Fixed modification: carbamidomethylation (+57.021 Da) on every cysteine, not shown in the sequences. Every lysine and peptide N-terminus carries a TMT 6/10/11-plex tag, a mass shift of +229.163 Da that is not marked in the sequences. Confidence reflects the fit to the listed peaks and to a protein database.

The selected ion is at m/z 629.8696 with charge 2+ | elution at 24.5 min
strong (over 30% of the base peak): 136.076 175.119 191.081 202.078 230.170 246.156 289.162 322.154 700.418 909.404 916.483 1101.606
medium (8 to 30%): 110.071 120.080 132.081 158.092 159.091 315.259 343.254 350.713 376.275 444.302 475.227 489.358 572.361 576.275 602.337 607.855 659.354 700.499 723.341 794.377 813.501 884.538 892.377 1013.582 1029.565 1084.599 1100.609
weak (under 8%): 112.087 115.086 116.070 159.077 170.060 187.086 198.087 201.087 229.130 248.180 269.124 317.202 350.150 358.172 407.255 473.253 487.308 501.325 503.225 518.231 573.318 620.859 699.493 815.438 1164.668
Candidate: ITQQIAEAR (confidence 99%)
Modifications: only the fixed ones
Calculated monoisotopic mass: 1257.7244 Da
Precursor error: +0.2 ppm
Explained intensity: 35%
Order not shown by the fragments: none
Fragment ions: 175.119 y1; 246.156 y2; 815.438 y7; 916.483 y8; 343.254 b1; 444.302 b2; 572.361 b3; 700.418 b4; 813.501 b5; 884.538 b6; 1013.582 b7; 158.092 y1-NH3; 229.130 y2-NH3; 358.172 y3-NH3; 315.259 a1; 620.859 prec-H2O²⁺; 112.087 imm. R-NH3; 230.170 intact tag

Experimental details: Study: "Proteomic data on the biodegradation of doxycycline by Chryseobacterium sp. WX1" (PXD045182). The origin of the sample is Chryseobacterium sp. P567. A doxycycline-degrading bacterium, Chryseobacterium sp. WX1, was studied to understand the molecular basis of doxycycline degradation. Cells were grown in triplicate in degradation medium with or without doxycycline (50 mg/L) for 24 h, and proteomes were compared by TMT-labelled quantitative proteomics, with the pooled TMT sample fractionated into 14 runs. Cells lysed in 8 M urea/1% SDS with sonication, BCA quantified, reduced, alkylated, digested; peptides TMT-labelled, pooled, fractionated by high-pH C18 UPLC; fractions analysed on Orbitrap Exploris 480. Experimental condition: strain: WX1; material: cells; time: 24 h; medium: doxycycline degradation medium. Proteolytic enzyme: trypsin. The peptide ions were fragmented by HCD; the mass spectrometer was Orbitrap Exploris 480.